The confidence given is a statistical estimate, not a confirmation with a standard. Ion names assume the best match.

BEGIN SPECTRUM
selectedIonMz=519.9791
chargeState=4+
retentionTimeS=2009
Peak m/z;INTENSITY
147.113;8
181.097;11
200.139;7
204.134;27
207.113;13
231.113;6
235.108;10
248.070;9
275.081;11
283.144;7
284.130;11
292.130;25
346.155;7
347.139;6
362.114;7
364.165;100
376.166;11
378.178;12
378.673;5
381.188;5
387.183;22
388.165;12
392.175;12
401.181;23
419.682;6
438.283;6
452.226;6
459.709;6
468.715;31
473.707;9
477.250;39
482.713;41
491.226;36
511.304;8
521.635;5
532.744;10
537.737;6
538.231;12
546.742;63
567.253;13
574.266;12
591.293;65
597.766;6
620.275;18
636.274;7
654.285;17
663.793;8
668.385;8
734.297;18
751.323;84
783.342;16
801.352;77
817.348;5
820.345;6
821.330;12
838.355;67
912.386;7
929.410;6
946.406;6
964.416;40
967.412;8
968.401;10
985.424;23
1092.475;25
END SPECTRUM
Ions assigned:
mz,ion
147.113,y1 +K
204.134,y2 +G
364.165,y3 +C[Carbamidomethyl]
477.250,y4 +I
591.293,y5 +N
751.323,y6 +C[Carbamidomethyl]
376.166,y6^2
838.355,y7 +S
419.682,y7^2
985.424,y8 +F
381.188,b3 +KHD
452.226,b4 +A
567.253,b5 +D
284.130,b5^2
654.285,b6 +S
801.352,b7 +F
401.181,b7^2
964.416,b8 +Y
482.713,b8^2
1092.475,b9 +Q
546.742,b9^2
620.275,b10^2 +F
663.793,b11^2 +S
346.155,y3-H2O
347.139,y3-NH3
574.266,y5-NH3
734.297,y6-NH3
820.345,y7-H2O
821.330,y7-NH3
967.412,y8-H2O
968.401,y8-NH3
636.274,b6-H2O
783.342,b7-H2O
392.175,b7-H2O^2
946.406,b8-H2O
473.707,b8-H2O^2
537.737,b9-H2O^2
538.231,b9-NH3^2
207.113,int. SF-CO
235.108,int. SF
248.070,int. SC[Carbamidomethyl]
275.081,int. C[Carbamidomethyl]N
292.130,int. YQ
362.114,int. SC[Carbamidomethyl]N
388.165,int. C[Carbamidomethyl]NI
Top candidate: KHDADSFYQFSC[Carbamidomethyl]NIC[Carbamidomethyl]GK, probability 99%
Backbone bonds with an ion: 14 of 16; Measured neutral mass: 2075.887 Da

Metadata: Species listed for the study: Homo sapiens and Mus musculus. Sample conditions: genotype: JMJD5 wild type. For digestion, trypsin was used. These are HCD spectra acquired on Orbitrap Fusion Lumos.